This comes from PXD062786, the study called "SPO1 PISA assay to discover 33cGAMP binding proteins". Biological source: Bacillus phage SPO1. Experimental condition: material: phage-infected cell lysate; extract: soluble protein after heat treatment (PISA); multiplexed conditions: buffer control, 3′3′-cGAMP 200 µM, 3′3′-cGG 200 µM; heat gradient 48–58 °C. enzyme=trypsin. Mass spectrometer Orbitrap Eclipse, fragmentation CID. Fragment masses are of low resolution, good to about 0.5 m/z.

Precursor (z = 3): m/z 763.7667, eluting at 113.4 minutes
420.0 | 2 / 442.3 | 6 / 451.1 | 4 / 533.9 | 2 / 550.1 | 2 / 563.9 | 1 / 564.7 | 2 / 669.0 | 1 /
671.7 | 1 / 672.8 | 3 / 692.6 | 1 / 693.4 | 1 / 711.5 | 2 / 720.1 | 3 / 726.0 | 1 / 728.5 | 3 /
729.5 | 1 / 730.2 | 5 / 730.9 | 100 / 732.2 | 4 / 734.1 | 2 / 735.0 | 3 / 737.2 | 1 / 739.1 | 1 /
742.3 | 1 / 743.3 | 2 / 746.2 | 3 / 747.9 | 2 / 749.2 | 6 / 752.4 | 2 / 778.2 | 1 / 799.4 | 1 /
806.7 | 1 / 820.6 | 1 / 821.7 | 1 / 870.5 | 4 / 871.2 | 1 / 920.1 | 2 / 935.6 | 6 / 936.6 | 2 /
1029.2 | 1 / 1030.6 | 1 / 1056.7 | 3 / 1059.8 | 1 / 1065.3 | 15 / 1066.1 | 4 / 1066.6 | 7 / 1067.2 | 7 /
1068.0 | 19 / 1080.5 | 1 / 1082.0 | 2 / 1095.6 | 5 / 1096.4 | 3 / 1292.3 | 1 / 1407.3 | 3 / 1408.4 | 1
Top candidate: (tmtpro)-DWQVISEEDK(tmtpro)K(tmtpro)
Estimated confidence: fairly high
PTMs: a TMTpro tag on the N-terminus, a TMTpro tag on K10 and a TMTpro tag on K11
Calculated monoisotopic mass: 2288.2834 Da
Precursor mass error: -2.2 ppm
Intensity explained: 9%
Order taken from the database: W2-I5, S6-D9
Identified fragments: y2(2+) 442.3, y1 451.1, y6(2+) 672.8, y7-H2O(2+) 720.1, b10(2+) 920.1, y10(2+) 935.6